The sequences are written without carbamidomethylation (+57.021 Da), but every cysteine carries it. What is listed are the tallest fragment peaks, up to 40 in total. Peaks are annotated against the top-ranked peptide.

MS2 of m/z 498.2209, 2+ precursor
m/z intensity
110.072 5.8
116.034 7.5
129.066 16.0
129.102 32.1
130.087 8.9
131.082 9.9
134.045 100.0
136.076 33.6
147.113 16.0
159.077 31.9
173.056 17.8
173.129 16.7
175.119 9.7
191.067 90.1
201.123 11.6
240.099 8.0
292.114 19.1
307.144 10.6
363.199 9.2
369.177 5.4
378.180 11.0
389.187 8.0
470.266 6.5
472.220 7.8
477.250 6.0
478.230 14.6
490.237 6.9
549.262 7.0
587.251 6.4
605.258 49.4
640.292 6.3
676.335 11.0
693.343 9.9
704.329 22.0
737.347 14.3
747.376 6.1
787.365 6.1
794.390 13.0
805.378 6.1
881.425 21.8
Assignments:
134.045: y1
191.067: y2
292.114: y3
389.187: b3
490.237: b4
605.258: b5
704.329: b6
805.378: b7
116.034: y1-H2O
173.056: y2-H2O
472.220: b4-H2O
587.251: b5-H2O
787.365: b7-H2O
676.335: a6
131.082: int. TG-CO
159.077: int. TG
173.129: int. VT-CO
201.123: int. VT
Hits:
- KMETDVTGD 99%
Modifications: none
Formula: C39H66N10O18S
Theoretical neutral mass: 994.4277 Da
Precursor error: -0.5 ppm
Bond coverage: 6 of 8
Observed mass: 994.427 Da
Residues whose order the peaks leave open: K1-E3

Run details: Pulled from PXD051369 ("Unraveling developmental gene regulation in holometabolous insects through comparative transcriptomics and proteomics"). Species: Bombyx mori. Sample details: material: whole animal; time: egg, freshly laid (white); stage: egg. Cleavage enzyme: trypsin. The peptide ions were fragmented by HCD; the mass spectrometer was Orbitrap Exploris 480.